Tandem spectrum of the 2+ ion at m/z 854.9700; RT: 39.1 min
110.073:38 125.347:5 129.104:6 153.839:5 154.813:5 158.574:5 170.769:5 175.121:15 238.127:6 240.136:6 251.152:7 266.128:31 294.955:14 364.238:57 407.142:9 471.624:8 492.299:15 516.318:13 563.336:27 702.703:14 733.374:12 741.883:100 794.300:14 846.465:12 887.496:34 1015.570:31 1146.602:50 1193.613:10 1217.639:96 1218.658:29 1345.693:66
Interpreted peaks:
110.073: immonium H
175.121: y1
251.152: LH internal
266.128: HQ internal
364.238: b3
492.299: b4
516.318: y4
563.336: b5
733.374: y13-NH3++
741.883: y13++
846.465: parent-NH3++
887.496: y8
1015.570: y9
1146.602: y10
1193.613: b11
1217.639: y11
1345.693: y12
Plausible peptides:
* LLHQAMQNSGIVLER	99%
Chemical formula: C73H125N23O22S; Cleavages seen: 8 of 14; Protein: Transcription factor E4F1 (E4F1, Q66K89); Position in protein: 370-384; Order taken from the database: N8-I11, V12-E14

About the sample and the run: This one is from Homo sapiens. Acquired with HCD fragmentation.